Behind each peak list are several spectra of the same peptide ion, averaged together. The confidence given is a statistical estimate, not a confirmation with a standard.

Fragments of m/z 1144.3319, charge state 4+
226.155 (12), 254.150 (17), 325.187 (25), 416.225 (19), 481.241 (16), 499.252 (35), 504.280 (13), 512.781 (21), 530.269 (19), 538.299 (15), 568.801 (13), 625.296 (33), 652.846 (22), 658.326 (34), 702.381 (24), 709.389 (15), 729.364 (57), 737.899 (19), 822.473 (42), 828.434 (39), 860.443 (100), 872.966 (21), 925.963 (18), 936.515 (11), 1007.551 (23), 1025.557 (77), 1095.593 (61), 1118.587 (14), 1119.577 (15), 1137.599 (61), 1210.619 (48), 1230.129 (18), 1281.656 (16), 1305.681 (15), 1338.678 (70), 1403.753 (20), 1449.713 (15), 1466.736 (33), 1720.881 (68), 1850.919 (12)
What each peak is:
416.23  y4+
530.27  y5+
658.33  y6+
729.36  y7+
828.43  y8+
512.78  y10++
1095.59  y11+
1210.62  y12+
1281.66  y13+
1338.68  y14+
1466.74  y15+
860.44  y18++
1850.92  y19+
925.96  y19++
1230.13  y25++
499.25  b5+
709.39  b7+
822.47  b8+
936.52  b9+
1007.55  b10+
1403.75  b14+
1449.71  y15-NH3+
481.24  b5-H2O+
1118.59  b11-H2O+
1119.58  b11-NH3+
254.15  int(PGV)
325.19  int(PQV)
538.30  int(PAVAAQ)
Candidate peptides:
* TPATQPLINAEPAVAAQAEQNPQVGQVMPGVQGADAPVVAQNGPSR - 90%
Modifications: none | Molecular formula: C195H317N59O66S | Theoretical neutral mass: 4573.2983 Da | Matched intensity: 69% | Bond coverage: 20 of 45

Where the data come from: Sampled organism(s): Escherichia coli. Fragmented using HCD.